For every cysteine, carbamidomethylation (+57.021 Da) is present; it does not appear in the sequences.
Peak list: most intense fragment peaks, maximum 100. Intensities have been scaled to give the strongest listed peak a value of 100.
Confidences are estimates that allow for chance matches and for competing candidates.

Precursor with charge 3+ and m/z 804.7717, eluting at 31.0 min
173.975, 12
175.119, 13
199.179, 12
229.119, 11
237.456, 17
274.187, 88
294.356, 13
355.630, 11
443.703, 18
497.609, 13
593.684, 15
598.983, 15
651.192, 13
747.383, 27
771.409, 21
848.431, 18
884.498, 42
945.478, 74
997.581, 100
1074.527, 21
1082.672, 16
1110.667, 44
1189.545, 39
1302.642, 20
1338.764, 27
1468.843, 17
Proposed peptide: ALFARPDLLLLDEPTNMLDVR (confident, 99%)
Modifications: none
Elemental formula: C108H178N28O32S
Share of listed intensity explained: 78%
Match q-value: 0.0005
Protein: ATP-binding cassette sub-family F member 3 (ABCF3, Q9NUQ8)
Residues: 341-361
Taxon: Homo sapiens
Fragment annotation: 175.119 -> y1, 229.119 -> int. DL, 274.187 -> y2, 747.383 -> y6, 771.409 -> b7, 848.431 -> y7, 884.498 -> b8, 945.478 -> y8, 997.581 -> b9, 1074.527 -> y9, 1082.672 -> a10, 1110.667 -> b10, 1189.545 -> y10, 1302.642 -> y11, 1338.764 -> b12

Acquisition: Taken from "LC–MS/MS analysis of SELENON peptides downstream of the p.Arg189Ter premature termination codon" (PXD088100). Sampled organism(s): Homo sapiens. Experimental condition: strain: HEK293; material: cultured cells; genotype: expressing wild-type SELENON (FLAG-tagged); treatment: sodium selenite; dose: 1 µM; extract: FLAG immunoprecipitation, gel-separated. enzyme=trypsin. These are HCD spectra acquired on Q Exactive.